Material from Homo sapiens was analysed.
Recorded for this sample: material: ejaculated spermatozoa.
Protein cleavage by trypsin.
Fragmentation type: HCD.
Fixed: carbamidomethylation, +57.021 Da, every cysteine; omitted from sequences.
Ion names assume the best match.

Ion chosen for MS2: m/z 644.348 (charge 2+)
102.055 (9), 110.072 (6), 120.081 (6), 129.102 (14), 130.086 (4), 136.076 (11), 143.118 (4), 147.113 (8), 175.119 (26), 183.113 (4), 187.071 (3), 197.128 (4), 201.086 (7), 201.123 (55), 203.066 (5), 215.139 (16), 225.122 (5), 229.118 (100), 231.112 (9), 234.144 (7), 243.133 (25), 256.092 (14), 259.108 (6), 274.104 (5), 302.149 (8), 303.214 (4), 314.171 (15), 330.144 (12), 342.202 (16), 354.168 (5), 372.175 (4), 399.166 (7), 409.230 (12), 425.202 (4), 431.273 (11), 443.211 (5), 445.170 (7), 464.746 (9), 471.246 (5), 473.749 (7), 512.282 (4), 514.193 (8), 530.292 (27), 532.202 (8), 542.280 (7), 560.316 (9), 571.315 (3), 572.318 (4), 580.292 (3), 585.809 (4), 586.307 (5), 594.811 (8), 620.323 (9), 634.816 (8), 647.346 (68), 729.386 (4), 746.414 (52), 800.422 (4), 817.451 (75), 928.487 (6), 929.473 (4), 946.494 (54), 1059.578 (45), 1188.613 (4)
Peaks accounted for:
  175.119 y(1) +R
  303.214 y(2) +K
  431.273 y(3) +Q
  560.316 y(4) +E
  647.346 y(5) +S
  746.414 y(6) +V
  817.451 y(7) +A
  409.230 y(7)++
  946.494 y(8) +E
  473.749 y(8)++
  1059.578 y(9) +L
  530.292 y(9)++
  1188.613 y(10) +E
  594.811 y(10)++
  229.118 b(2) +VE
  342.202 b(3) +L
  471.246 b(4) +E
  542.280 b(5) +A
  729.386 y(6)-NH3
  800.422 y(7)-NH3
  928.487 y(8)-H2O
  929.473 y(8)-NH3
  464.746 y(8)-H2O++
  585.809 y(10)-H2O++
  201.123 a(2)
  201.086 internal EA
  215.139 internal EL-CO
  225.122 internal EL-H2O
  243.133 internal EL
  314.171 internal LEA
  354.168 internal ELE-H2O
  372.175 internal ELE
  443.211 internal ELEA
  102.055 immonium E
  586.307 y(10)-H2O++ isotope
Matches: {"VELEAVSEQKR": 0.99}
Theoretical neutral mass: 1286.6830 Da
Cleavages seen: 10 of 10
Organism: Homo sapiens
Precursor neutral mass: 1286.681 Da
Order not fixed by the main ion series: none